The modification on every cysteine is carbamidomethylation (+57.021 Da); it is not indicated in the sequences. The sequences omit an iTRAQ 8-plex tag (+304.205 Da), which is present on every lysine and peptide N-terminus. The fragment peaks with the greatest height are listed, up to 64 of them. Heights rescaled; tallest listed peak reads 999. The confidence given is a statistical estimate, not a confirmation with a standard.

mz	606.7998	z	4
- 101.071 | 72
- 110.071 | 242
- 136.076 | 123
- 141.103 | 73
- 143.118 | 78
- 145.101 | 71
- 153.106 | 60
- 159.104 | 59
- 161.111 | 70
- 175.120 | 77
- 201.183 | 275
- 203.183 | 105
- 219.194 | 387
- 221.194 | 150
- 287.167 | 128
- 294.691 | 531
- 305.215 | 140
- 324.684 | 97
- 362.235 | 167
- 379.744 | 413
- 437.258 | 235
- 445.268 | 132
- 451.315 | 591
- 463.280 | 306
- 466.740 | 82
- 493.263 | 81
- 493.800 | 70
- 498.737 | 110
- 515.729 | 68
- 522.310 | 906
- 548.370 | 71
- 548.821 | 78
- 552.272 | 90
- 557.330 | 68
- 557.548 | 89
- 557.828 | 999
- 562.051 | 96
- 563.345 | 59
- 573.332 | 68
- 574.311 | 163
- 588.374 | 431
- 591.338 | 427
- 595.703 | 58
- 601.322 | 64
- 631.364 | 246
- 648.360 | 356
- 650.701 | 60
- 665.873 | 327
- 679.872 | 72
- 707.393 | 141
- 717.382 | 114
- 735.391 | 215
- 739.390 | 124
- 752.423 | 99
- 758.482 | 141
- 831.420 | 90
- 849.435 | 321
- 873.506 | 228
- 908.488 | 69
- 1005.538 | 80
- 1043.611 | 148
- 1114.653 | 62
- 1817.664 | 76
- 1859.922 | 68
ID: GTQGSNM(ox)S(ph)FAGIDGLHK
Match probability: 0.99
Modifications: oxidation on M7 and phosphorylation on S8
Elemental formula: C86[13C]14H163N28[15N]2O35PS
Precursor error: -2.7 ppm
Bond coverage: 14 of 16
Observed mass: 2423.170 Da
What each peak is: 101.071 = immonium Q; 110.071 = immonium H; 294.691 = y2^2; 305.215 = whole tag; 362.235 = b1; 379.744 = y4^2; 437.258 = y5^2; 445.268 = b2-H2O; 451.315 = y1; 463.280 = b2; 493.800 = y6^2; 522.310 = y7^2; 548.821 = y8-H2O^2; 557.828 = y8^2; 563.345 = a3; 573.332 = b3-H2O; 574.311 = b3-NH3; 588.374 = y2; 591.338 = b3; 631.364 = y9^2; 648.360 = b4; 665.873 = y10-H3PO4^2; 707.393 = a5; 717.382 = b5-H2O; 735.391 = b5; 739.390 = y11-H3PO4^2; 758.482 = y4; 831.420 = b6-H2O; 849.435 = b6; 873.506 = y5; 1043.611 = y7; 1114.653 = y8

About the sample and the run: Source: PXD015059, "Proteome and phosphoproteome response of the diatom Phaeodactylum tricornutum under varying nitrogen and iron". Sample species: Phaeodactylum tricornutum. Sample conditions: material: cells; fraction: fraction 2. Recorded on LTQ Orbitrap Velos.